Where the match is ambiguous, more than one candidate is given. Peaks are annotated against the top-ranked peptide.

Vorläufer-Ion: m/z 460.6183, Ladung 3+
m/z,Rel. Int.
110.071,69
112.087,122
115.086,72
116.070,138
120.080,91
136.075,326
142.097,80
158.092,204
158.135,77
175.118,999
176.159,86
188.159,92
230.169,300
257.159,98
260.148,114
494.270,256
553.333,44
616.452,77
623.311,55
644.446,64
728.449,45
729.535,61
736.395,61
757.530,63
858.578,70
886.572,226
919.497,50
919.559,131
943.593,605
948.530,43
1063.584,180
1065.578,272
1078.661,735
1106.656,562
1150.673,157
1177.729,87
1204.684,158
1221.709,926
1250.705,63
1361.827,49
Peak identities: 112.087 -> imm R-NH3 | 136.075 -> imm Y | 158.092 -> y1-NH3 | 175.118 -> y1 | 230.169 -> intact tag | 257.159 -> y2-NH3 | 494.270 -> y4 | 616.452 -> a2 | 623.311 -> y5 | 644.446 -> b2 | 729.535 -> a3 | 736.395 -> y6 | 757.530 -> b3 | 858.578 -> a4 | 886.572 -> b4 | 943.593 -> b5 | 1078.661 -> a6 | 1106.656 -> b6
Peptide matches: {"[+229.1629]-GK[+229.1629]LEGYVR": "confident, 99%"}
Chemical formula: C57[13C]8H108N14[15N]2O16; Monoisotopic mass: 1378.8338 Da; Cleavages seen: 6 of 7; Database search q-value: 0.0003; Neutral mass: 1378.833 Da

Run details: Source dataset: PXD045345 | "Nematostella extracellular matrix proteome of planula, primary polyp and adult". Species of origin: Nematostella vectensis. Sample conditions: material: decellularized mesoglea (extracellular matrix). The digest was prepared with trypsin. Instrument of acquisition: Q Exactive.